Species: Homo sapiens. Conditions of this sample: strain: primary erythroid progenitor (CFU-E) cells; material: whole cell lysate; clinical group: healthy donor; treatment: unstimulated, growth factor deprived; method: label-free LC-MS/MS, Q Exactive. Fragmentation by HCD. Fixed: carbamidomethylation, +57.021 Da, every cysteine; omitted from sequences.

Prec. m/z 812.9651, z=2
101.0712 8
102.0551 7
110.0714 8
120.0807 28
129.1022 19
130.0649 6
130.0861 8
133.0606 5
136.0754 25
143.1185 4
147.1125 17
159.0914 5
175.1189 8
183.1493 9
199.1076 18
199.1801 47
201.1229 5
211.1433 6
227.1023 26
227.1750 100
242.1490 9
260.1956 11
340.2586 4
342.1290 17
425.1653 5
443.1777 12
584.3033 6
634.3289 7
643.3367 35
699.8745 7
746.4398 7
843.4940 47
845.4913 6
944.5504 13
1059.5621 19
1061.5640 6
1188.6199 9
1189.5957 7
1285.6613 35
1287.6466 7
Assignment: ILLPEDTPPFLELK [99%]
Modified residues: none; Backbone bonds with an ion: 9 of 13; Protein match: DNA mismatch repair protein Msh6 (MSH6, P52701); Precursor neutral mass: 1623.916 Da; Order taken from the database: P9-E12
Peaks accounted for:
101.0712 8 ?
102.0551 7 Imm-E
110.0714 8 ?
120.0807 28 Imm-F
129.1022 19 y1-H2O
130.0649 6 ?
130.0861 8 y1-NH3
133.0606 5 ?
136.0754 25 ?
143.1185 4 ?
147.1125 17 y1
159.0914 5 ?
175.1189 8 ?
183.1493 9 int. LP-CO
199.1076 18 int. TP
199.1801 47 a2
201.1229 5 ?
211.1433 6 int. LP
227.1023 26 int. PE
227.1750 100 b2
242.1490 9 ?
260.1956 11 y2
340.2586 4 b3
342.1290 17 int. PED
425.1653 5 ?
443.1777 12 int. PEDT
584.3033 6 int. PPFLE
634.3289 7 y11-H2O²⁺
643.3367 35 y11²⁺
699.8745 7 y12²⁺
746.4398 7 y6
843.4940 47 y7
845.4913 6 ?
944.5504 13 y8
1059.5621 19 y9
1061.5640 6 ?
1188.6199 9 y10
1189.5957 7 ?
1285.6613 35 y11
1287.6466 7 ?